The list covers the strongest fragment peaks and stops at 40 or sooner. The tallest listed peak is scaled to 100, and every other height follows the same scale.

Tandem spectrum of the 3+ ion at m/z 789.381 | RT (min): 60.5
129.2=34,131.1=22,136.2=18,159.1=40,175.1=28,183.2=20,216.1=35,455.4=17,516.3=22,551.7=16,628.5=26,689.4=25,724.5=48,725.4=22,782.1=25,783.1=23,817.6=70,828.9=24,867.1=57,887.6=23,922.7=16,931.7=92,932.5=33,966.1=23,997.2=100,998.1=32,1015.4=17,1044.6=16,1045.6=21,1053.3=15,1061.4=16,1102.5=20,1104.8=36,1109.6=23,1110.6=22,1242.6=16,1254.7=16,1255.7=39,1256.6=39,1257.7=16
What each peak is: 997.2 = y17++, 931.7 = y16++, 817.6 = y14++, 867.1 = y15++, 159.1 = b2, 1104.8 = y19++, 175.1 = y1, 782.1 = y13++, 887.6 = y7, 516.3 = y4, 131.1 = a2, 1102.5 = y9, 1015.4 = y8, 1061.4 = y18++, 551.7 = y9++, 922.7 = y16-H2O++
Possible sequences:
1. SASQMEVASFLLSKENQPEDR - 99%
Mods: none | Monoisotopic mass: 2365.1220 Da | Intensity explained: 50% | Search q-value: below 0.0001 | Protein: Cell division cycle protein 20 homolog (Cdc20, Q9JJ66) | Position in protein: 84-104 | Organism: Mus musculus | Precursor neutral mass: 2365.121 Da | Order not shown by the fragments: S1-A2, S9-L12, E15-Q17, P18-D20

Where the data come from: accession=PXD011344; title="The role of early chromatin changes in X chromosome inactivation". Sample origin: Mus musculus. Cleaved with trypsin. How were the spectra acquired? On Orbitrap Fusion, using HCD. Fragment masses are of low resolution, good to about 0.5 m/z.